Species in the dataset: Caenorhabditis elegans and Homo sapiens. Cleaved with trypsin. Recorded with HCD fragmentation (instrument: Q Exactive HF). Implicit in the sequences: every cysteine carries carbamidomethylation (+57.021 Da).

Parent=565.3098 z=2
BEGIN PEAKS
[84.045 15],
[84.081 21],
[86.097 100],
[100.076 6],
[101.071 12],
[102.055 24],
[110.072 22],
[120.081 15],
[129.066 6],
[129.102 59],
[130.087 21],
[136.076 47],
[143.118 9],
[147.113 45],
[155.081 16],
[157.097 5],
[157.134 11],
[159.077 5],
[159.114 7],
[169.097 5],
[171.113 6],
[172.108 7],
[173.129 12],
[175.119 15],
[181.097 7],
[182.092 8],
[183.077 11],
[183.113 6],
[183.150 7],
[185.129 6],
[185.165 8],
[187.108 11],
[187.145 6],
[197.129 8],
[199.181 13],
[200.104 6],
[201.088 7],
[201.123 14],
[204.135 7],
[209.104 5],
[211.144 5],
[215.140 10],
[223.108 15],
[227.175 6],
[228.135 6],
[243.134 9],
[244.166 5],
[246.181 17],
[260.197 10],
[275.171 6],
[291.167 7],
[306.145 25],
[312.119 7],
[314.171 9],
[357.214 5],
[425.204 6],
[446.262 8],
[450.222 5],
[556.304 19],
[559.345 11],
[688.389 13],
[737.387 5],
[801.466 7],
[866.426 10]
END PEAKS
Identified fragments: immonium L/I at 86.097, y1-H2O at 129.102, y1 at 147.113, immonium E at 102.055, immonium K-NH3 at 84.081, y1-NH3 at 130.087, precursor-H2O++ at 556.304, y2 at 246.181, immonium E-H2O at 84.045, y6 at 688.389, a1 at 101.071, b2-NH3 at 183.077, y5 at 559.345, b8-H2O at 866.426, internal AEL at 314.171, y4 at 446.262, b2-H2O at 182.092, a2 at 172.108, b3-NH3 at 312.119, y7 at 801.466, b2 at 200.104, b4-NH3 at 425.204, b7-H2O at 737.387, y3-H2O at 357.214
Match: QAELELAEVK
Estimated probability: 0.99
Other contenders: none close
Calculated monoisotopic mass: 1128.6027 Da
Share of listed intensity explained: 53%
Bond coverage: 7 of 9
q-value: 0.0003
Protein match: MYOsin heavy chain structural genes (myo-5, Q21000)
Residues: 1711-1720
Species: Caenorhabditis elegans
Neutral mass: 1128.605 Da